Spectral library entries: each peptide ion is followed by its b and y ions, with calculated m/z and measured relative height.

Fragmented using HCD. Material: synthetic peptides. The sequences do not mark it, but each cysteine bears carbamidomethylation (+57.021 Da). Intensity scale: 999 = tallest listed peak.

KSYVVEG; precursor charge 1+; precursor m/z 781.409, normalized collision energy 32
216.134 140 b_2
304.150 170 y_3
379.198 270 b_3
478.266 999 b_4
577.334 809 b_5
706.377 210 b_6

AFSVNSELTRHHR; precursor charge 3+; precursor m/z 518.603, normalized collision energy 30
175.119 40 y_1
219.113 60 b_2
306.145 20 b_3
449.237 10 y_3
518.276 120 y_8^2+
575.297 220 y_9^2+
624.831 140 y_10^2+
668.347 999 y_11^2+
741.882 50 y_12^2+

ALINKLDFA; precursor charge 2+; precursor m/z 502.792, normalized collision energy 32
185.128 719 b_2
237.123 280 y_2
298.213 60 b_3
352.150 10 y_3
410.732 90 y_7^2+
412.255 30 b_4
465.234 20 y_4
467.274 30 y_8^2+
540.350 20 b_5
593.329 280 y_5
653.434 60 b_6
707.372 999 y_6
768.461 330 b_7
820.456 919 y_7
915.530 40 b_8
933.540 50 y_8

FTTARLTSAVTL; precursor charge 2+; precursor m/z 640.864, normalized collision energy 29
132.102 110 y_1
233.150 999 y_2
249.123 80 b_2
332.218 30 y_3
439.740 30 b_8^2+
475.259 120 b_9^2+
524.793 30 b_10^2+
575.317 200 b_11^2+
577.309 30 b_5
690.393 30 b_6
791.441 70 b_7
878.473 50 b_8
949.510 430 b_9
1032.605 60 y_10
1048.579 719 b_10
1149.626 70 b_11

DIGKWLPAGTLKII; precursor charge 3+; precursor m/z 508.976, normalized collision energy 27
132.102 160 y_1
187.144 20 y_3^2+
229.118 280 b_2
245.186 110 y_2
286.140 20 b_3
294.210 40 y_5^2+
357.203 60 b_6^2+
373.281 100 y_3
405.729 220 b_7^2+
406.766 999 y_8^2+
414.235 80 b_4
441.248 60 b_8^2+
469.758 20 b_9^2+
486.365 110 y_4
587.413 80 y_5
600.314 140 b_5
620.395 20 y_11^2+
644.434 480 y_6
648.906 749 y_12^2+
697.414 80 b_13^2+
713.398 959 b_6
715.471 260 y_7
812.524 410 y_8
881.488 40 b_8
925.608 20 y_9
938.509 30 b_9
1039.557 10 b_10
1111.687 40 y_10
1152.641 20 b_11

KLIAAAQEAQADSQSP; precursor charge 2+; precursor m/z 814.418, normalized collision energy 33
116.071 819 y_1
203.103 999 y_2
242.186 80 b_2
331.161 30 y_3
355.270 300 b_3
413.245 90 b_8^2+
426.307 240 b_4
448.764 80 b_9^2+
497.345 410 b_5
512.793 90 b_10^2+
548.311 70 b_11^2+
568.382 330 b_6
605.825 50 b_12^2+
649.341 60 b_13^2+
696.440 280 b_7
756.886 50 b_15^2+
825.483 350 b_8
896.520 390 b_9
1024.579 280 b_10
1095.616 160 b_11
1210.643 180 b_12
1297.675 80 b_13
1425.733 40 b_14

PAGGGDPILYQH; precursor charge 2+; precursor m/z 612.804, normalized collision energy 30
156.077 939 y_1
169.097 729 b_2
226.119 220 b_3
283.140 120 b_4
284.135 200 y_2
340.162 70 b_5
385.713 70 y_6^2+
447.199 460 y_3
455.188 999 b_6
552.241 20 b_7
560.283 310 y_4
564.278 20 y_11^2+
665.325 240 b_8
673.367 40 y_5
770.420 859 y_6
778.409 240 b_9
885.446 50 y_7
941.473 100 b_10
942.468 110 y_8
999.489 100 y_9
1056.511 559 y_10
1069.531 90 b_11
1127.548 380 y_11

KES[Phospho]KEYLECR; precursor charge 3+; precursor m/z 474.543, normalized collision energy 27
175.119 70 y_1
258.145 70 b_2
289.142 90 y_4^2+
335.150 350 y_2
341.644 40 b_5^2+
370.673 70 y_5^2+
423.176 80 b_6^2+
464.192 999 y_3
479.718 30 b_7^2+
499.242 40 y_7^2+
544.239 10 b_8^2+
553.238 30 b_4
577.276 659 y_4
682.281 30 b_5
740.340 300 y_5
845.344 30 b_6
869.382 70 y_6

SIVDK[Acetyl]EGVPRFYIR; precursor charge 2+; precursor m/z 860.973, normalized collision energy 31
175.119 250 y_1
201.123 130 b_2
300.192 20 b_3
451.266 10 y_3
504.293 280 y_8^2+
568.814 20 y_9^2+
585.324 10 b_5
598.335 50 y_4
653.867 999 y_10^2+
711.380 80 y_11^2+
714.367 40 b_6
760.915 70 y_12^2+
771.388 20 b_7
851.489 80 y_6
870.457 20 b_8
1007.578 50 y_8
1421.754 10 y_11
1433.742 20 b_12
1546.826 90 b_13

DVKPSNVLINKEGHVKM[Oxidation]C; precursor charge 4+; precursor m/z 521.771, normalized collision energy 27
179.048 90 y_1
215.103 60 b_2
321.166 50 b_6^2+
326.084 60 y_2
343.198 20 b_3
345.657 10 y_5^2+
370.701 70 b_7^2+
374.167 80 y_6^2+
411.202 80 y_10^3+
427.243 60 b_8^2+
438.689 10 y_7^2+
448.897 140 y_11^3+
454.179 60 y_3
481.920 50 y_12^3+
502.736 60 y_8^2+
511.279 50 b_14^3+
527.282 60 b_5
548.945 10 y_14^3+
553.247 60 y_4
559.758 380 y_9^2+
581.296 470 y_15^3+
616.300 999 y_10^2+
623.994 250 y_16^3+
636.012 20 b_17^3+
641.325 529 b_6
669.375 20 b_12^2+
672.842 539 y_11^2+
722.376 60 y_12^2+
740.394 290 b_7
747.328 20 y_6
779.397 20 y_13^2+
822.913 10 y_14^2+
853.478 50 b_8
871.440 10 y_15^2+
876.370 20 y_7